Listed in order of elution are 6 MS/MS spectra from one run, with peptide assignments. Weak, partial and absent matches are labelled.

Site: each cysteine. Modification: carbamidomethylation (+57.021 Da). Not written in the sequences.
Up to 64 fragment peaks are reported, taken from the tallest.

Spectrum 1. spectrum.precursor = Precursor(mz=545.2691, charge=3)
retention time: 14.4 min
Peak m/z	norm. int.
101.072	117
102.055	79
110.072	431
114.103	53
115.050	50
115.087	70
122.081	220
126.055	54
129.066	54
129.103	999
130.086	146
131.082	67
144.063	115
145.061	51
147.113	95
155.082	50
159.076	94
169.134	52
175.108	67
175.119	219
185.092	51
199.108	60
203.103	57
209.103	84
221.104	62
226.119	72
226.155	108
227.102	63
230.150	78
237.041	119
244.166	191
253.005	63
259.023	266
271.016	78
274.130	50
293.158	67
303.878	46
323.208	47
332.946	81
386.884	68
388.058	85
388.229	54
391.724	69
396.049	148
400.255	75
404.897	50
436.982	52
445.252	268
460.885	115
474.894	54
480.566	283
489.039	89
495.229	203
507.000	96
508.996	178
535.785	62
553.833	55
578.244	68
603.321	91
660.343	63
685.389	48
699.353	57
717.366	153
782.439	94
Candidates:
1. TKGAQSAASDGGGTGGGVR (prob. 0.90)
Calculated mass: 1632.7816 Da | Explained intensity: 16% | Precursor neutral mass: 1632.785 Da
Peaks accounted for: y5 (445.252), y1 (175.119), y9 (717.366), Imm-Q (101.072), y7 (603.321), b2 (230.150), y7-H2O++ (293.158), y8 (660.343), y9-H2O (699.353), y4 (388.229)

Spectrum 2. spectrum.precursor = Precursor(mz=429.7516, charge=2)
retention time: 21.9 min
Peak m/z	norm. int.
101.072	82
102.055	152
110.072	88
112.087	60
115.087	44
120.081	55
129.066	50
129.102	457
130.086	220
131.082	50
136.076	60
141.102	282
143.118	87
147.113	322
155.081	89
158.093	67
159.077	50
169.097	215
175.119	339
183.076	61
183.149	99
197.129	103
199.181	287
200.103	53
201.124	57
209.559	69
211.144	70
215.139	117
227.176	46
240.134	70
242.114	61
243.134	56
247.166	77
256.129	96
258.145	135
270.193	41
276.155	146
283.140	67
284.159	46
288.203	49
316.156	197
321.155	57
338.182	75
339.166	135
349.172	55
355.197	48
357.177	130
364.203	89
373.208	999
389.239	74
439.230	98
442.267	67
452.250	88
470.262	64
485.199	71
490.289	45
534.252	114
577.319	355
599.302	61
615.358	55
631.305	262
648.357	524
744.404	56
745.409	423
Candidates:
1. IPASTIEK (prob. 0.99)
Calculated mass: 857.4858 Da | Explained intensity: 63% | Precursor neutral mass: 857.489 Da
Peaks accounted for: y7++ (373.208), y6 (648.357), y1-H2O (129.102), y7 (745.409), y5 (577.319), y1 (147.113), int. PA-CO (141.102), y1-NH3 (130.086), int. PA (169.097), Imm-E (102.055), y2 (276.155), y2-H2O (258.145), int. PAST (357.177), int. TI (215.139), int. TI-H2O (197.129), a2 (183.149), int. PAS (256.129), y7-H2O++ (364.203), b5-H2O (452.250), y3 (389.239), b2 (211.144), a5 (442.267), b5 (470.262), int. PASTIE (599.302), int. IE (243.134), int. AS (159.077), int. AS-CO (131.082), y4 (490.289)

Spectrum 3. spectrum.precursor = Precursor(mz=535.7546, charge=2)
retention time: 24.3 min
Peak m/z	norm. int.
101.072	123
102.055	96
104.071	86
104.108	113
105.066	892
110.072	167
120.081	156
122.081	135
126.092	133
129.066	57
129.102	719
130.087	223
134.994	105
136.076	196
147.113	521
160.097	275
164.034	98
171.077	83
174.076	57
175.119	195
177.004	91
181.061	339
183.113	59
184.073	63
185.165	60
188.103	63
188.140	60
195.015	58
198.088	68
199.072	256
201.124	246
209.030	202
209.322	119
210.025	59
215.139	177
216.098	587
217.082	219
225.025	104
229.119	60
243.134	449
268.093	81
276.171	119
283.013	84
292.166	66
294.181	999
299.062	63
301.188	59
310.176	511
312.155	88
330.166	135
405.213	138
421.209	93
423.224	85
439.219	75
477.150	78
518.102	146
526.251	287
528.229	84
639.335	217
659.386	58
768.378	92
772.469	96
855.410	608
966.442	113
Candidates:
1. SQSELSEYK (prob. 0.99)
Calculated mass: 1069.4928 Da | Explained intensity: 43% | Precursor neutral mass: 1069.495 Da
Peaks accounted for: y1-H2O (129.102), y7 (855.410), b2 (216.098), y1 (147.113), y2 (310.176), y4 (526.251), b2-NH3 (199.072), y1-NH3 (130.087), y5 (639.335), Imm-Y (136.076), int. SEL (330.166), Imm-Q (101.072), y8-NH3 (966.442), Imm-E (102.055), y3-H2O (421.209), y6 (768.378), int. SEL-H2O (312.155), b5-NH3 (528.229), y3 (439.219), b2-H2O (198.088), y2-H2O (292.166), a2 (188.103)

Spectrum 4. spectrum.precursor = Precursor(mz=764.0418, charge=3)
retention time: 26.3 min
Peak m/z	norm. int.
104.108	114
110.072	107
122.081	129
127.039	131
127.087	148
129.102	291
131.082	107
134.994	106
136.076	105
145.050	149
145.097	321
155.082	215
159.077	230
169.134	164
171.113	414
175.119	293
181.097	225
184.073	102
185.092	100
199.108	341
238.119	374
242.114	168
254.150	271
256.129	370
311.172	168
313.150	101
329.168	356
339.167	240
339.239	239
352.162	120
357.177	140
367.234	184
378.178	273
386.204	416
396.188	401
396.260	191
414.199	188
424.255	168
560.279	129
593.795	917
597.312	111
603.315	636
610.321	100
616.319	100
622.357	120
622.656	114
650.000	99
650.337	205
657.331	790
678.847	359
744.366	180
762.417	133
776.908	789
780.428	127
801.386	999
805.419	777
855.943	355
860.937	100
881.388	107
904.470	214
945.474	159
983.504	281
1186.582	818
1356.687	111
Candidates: none found
Precursor neutral mass: 2289.104 Da

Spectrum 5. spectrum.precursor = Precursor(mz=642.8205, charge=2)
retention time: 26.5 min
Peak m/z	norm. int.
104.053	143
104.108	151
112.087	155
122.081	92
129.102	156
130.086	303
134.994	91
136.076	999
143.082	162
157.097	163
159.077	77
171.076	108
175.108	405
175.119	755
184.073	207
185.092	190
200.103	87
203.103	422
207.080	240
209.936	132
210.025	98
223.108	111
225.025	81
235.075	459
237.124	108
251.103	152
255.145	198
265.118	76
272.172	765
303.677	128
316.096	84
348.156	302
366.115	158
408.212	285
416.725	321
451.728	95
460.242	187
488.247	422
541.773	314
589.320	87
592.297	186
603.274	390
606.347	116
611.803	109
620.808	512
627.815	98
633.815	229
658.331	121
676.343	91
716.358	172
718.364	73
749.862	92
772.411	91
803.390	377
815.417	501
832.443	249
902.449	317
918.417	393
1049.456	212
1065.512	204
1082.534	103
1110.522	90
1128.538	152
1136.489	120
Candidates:
1. TTYSPEQFRR (prob. 0.95)
Calculated mass: 1283.6258 Da | Explained intensity: 49% | Precursor neutral mass: 1283.626 Da
Peaks accounted for: Imm-Y (136.076), y1 (175.119), y6-NH3 (815.417), b2 (203.103), a2 (175.108), y6++ (416.725), y7-NH3 (902.449), y8++ (541.773), b3-H2O (348.156), y6-NH3++ (408.212), y6 (832.443), prec-H2O++ (633.815), y8-NH3 (1065.512), b2-H2O (185.092), y7++ (460.242), y9++ (592.297), Imm-R-NH3 (112.087), int. YS (251.103), int. PEQFR (658.331), y4 (606.347), int. YS-CO (223.108), int. TY-CO (237.124), y8 (1082.534), y7-NH3++ (451.728), b9 (1110.522), y4-NH3 (589.320), int. TY (265.118), y5-NH3 (718.364)
Likely co-fragmented peptide: M[+15.9949]SMDSIDSEPR [z=2] - b2 (235.075), y2 (272.172), b3 (366.115), y4 (488.247), y5 (603.274), y6 (716.358), y7 (803.390), y8 (918.417), y9 (1049.456), y10 (1136.489)

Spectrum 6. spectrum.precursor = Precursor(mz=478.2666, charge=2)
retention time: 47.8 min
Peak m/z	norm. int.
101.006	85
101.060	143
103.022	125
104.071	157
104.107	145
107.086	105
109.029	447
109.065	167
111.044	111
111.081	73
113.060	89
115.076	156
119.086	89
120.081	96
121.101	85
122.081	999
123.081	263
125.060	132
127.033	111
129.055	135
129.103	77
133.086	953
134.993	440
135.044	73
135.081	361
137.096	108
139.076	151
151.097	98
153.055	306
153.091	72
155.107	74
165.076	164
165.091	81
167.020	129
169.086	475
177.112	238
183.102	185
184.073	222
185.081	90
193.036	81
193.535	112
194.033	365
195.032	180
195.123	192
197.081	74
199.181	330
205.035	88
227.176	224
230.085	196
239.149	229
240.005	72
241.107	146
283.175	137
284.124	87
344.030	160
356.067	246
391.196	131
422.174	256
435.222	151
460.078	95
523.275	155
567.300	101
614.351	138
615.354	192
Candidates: unidentified
Precursor neutral mass: 954.519 Da

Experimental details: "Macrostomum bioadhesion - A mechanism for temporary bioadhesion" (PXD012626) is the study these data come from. Source organism: Macrostomum lignano. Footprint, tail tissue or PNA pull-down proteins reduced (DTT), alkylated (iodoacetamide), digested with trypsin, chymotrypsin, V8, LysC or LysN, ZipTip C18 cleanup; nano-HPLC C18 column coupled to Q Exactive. The sample: strain: DV1. The digestion used trypsin. MS/MS on Q Exactive, fragmentation by HCD.